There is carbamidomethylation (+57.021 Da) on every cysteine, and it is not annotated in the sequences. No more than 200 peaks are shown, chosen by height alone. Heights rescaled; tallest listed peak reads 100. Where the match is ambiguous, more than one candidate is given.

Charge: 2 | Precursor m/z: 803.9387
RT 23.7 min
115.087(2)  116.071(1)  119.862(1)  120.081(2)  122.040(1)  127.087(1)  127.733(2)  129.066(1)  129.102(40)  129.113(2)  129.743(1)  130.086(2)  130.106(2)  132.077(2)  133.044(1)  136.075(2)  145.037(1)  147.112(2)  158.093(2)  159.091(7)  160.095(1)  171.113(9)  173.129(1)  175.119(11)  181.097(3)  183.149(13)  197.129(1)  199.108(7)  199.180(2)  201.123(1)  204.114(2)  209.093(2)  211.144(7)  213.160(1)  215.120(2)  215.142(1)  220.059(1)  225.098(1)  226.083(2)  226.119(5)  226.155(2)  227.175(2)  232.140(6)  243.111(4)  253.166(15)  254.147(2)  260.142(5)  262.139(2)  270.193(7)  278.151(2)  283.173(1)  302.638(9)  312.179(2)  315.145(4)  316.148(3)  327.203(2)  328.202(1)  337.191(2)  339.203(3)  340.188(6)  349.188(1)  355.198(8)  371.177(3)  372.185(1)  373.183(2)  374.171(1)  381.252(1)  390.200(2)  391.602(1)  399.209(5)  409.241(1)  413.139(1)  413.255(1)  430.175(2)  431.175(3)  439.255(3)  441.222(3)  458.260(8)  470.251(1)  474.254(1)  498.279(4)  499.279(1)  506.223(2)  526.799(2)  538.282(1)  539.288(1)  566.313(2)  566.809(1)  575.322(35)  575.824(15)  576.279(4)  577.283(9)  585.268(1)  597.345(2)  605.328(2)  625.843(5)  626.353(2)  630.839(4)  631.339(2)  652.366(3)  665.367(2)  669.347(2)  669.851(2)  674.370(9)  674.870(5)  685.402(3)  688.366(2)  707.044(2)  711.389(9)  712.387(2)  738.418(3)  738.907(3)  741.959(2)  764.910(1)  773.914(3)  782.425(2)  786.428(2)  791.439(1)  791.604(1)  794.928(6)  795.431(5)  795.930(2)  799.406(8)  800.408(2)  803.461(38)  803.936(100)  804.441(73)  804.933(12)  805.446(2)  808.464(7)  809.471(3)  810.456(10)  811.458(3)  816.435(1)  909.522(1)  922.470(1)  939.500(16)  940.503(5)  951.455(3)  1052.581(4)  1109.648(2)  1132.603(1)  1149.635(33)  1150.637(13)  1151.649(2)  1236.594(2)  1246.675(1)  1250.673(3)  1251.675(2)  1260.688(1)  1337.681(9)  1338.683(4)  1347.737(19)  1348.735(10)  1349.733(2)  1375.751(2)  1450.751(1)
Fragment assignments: y(1)+ +R (175.12), y(2)+ +H (312.18), y(3)+ +S (399.21), y(4)+ +V (498.28), y(5)+ +V (597.35), y(6)+ +N (711.39), y(7)+ +V (810.46), y(8)+ +E (939.50), y(8)++ (470.25), y(9)+ +I (1052.58), y(9)++ (526.80), y(10)+ +P (1149.64), y(10)++ (575.32), y(11)+ +T (1250.67), y(11)++ (625.84), y(12)+ +P (1347.74), y(12)++ (674.37), y(13)++ +K (738.42), b(2)+ +MK (260.14), y(1)-NH3+ (158.09), y(8)-NH3+ (922.47), y(10)-NH3+ (1132.60), y(10)-H2O++ (566.31), y(12)-H2O++ (665.37), prec-H2O++ (794.93), prec++ (803.94), int KPT (327.20), int PIE (340.19), int PTPI (409.24), int PIEV (439.26), int PTPIE (538.28), int PIEVNV (652.37), imm. R (129.11), y(4)+ 13C (499.28), y(10)++ 13C (575.82), y(12)++ 13C (674.87), y(6)+ 13C (712.39), prec-H2O++ 13C (795.43), prec-H2O++ 13C2 (795.93), prec++ 13C (804.44), y(7)+ 13C (811.46), y(8)+ 13C (940.50), y(10)+ 13C (1150.64), y(10)+ 13C2 (1151.65), y(11)+ 13C (1251.68), y(12)+ 13C (1348.74), y(12)+ 13C2 (1349.73)
What it could be:
* MKPTPIEVNVVSHR	near certain, 99%
Formula: C70H119N21O20S; Precursor mass error: -2.0 ppm; Explained intensity: 54%; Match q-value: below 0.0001; Organism: Echinococcus multilocularis; Precursor neutral mass: 1605.863 Da; Order not fixed by the main ion series: none

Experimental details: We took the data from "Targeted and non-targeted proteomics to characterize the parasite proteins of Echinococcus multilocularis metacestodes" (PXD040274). Sampled organism(s): Echinococcus multilocularis. Experimental condition: material: metacestode vesicle tissue; method: nanoLC C18, Q Exactive, data-dependent label-free. Enzyme: trypsin. Acquired with HCD fragmentation.